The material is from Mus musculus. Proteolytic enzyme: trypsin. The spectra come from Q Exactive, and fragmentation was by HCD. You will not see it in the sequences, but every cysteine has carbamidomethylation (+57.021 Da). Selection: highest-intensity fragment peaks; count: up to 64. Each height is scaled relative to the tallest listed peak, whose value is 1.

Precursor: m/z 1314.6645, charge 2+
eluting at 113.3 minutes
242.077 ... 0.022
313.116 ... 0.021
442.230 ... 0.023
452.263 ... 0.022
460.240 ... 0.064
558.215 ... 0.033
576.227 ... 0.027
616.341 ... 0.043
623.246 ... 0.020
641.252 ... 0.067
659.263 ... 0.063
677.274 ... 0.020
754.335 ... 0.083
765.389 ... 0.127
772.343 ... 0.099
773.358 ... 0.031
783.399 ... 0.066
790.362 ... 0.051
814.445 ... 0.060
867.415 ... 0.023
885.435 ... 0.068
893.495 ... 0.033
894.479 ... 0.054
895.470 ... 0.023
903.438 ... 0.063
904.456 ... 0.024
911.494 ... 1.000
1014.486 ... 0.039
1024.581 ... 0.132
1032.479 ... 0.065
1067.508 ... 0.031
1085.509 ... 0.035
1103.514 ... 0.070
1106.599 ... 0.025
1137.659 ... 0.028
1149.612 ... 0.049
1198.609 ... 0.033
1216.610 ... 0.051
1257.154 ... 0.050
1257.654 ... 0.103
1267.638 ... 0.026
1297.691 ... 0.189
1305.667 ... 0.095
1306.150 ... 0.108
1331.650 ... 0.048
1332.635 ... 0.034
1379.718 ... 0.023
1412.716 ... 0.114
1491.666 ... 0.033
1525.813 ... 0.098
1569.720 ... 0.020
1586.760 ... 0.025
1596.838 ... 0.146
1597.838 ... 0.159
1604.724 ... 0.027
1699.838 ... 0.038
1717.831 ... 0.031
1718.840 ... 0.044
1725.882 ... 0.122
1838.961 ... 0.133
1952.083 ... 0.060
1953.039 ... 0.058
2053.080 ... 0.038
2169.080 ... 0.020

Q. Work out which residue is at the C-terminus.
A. That is lysine (K).

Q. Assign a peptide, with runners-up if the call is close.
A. DGSASGTTLLEALDCILPPTRPTDK
Posterior probability: 99%

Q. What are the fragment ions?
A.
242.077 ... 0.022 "b3-H2O"
313.116 ... 0.021 "b4-H2O"
442.230 ... 0.023 "y4-H2O"
452.263 ... 0.022 "internal-PPTR"
460.240 ... 0.064 "y4"
558.215 ... 0.033 "b7-H2O"
576.227 ... 0.027 "b7"
616.341 ... 0.043 "y5"
623.246 ... 0.020 "n/a"
641.252 ... 0.067 "n/a"
659.263 ... 0.063 "b8-H2O"
677.274 ... 0.020 "b8"
754.335 ... 0.083 "n/a"
765.389 ... 0.127 "n/a"
772.343 ... 0.099 "b9-H2O"
773.358 ... 0.031 "n/a"
783.399 ... 0.066 "n/a"
790.362 ... 0.051 "b9"
814.445 ... 0.060 "y7"
867.415 ... 0.023 "n/a"
885.435 ... 0.068 "b10-H2O"
893.495 ... 0.033 "y8-H2O"
894.479 ... 0.054 "y8-NH3"
895.470 ... 0.023 "n/a"
903.438 ... 0.063 "b10"
904.456 ... 0.024 "n/a"
911.494 ... 1.000 "y8"
1014.486 ... 0.039 "b11-H2O"
1024.581 ... 0.132 "y9"
1032.479 ... 0.065 "b11"
1067.508 ... 0.031 "n/a"
1085.509 ... 0.035 "b12-H2O"
1103.514 ... 0.070 "b12"
1106.599 ... 0.025 "n/a"
1137.659 ... 0.028 "y10"
1149.612 ... 0.049 "y21²⁺"
1198.609 ... 0.033 "b13-H2O"
1216.610 ... 0.051 "b13"
1257.154 ... 0.050 "y24²⁺"
1257.654 ... 0.103 "y24²⁺+i"
1267.638 ... 0.026 "n/a"
1297.691 ... 0.189 "y11"
1305.667 ... 0.095 "p-H2O²⁺"
1306.150 ... 0.108 "p-NH3²⁺"
1331.650 ... 0.048 "b14"
1332.635 ... 0.034 "n/a"
1379.718 ... 0.023 "n/a"
1412.716 ... 0.114 "y12"
1491.666 ... 0.033 "b15"
1525.813 ... 0.098 "y13"
1569.720 ... 0.020 "n/a"
1586.760 ... 0.025 "b16-H2O"
1596.838 ... 0.146 "y14"
1597.838 ... 0.159 "y14+i"
1604.724 ... 0.027 "b16"
1699.838 ... 0.038 "b17-H2O"
1717.831 ... 0.031 "b17"
1718.840 ... 0.044 "b17+i"
1725.882 ... 0.122 "y15"
1838.961 ... 0.133 "y16"
1952.083 ... 0.060 "y17"
1953.039 ... 0.058 "n/a"
2053.080 ... 0.038 "y18"
2169.080 ... 0.020 "b21"

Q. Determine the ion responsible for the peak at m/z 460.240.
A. It is y4 at m/z 460.240: the last 4 residues (PTDK), charge 1+.

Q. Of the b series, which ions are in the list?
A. b7, b8, b9, b10, b11, b12, b13, b14, b15, b16, b17 and b21.

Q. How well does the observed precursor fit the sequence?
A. The theoretical value, m/z 1314.6629, yields a relative error of +1.2 ppm.

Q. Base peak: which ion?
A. The signal at m/z 911.494 corresponds to y8, namely the last 8 residues (PPTRPTDK), charge 1+.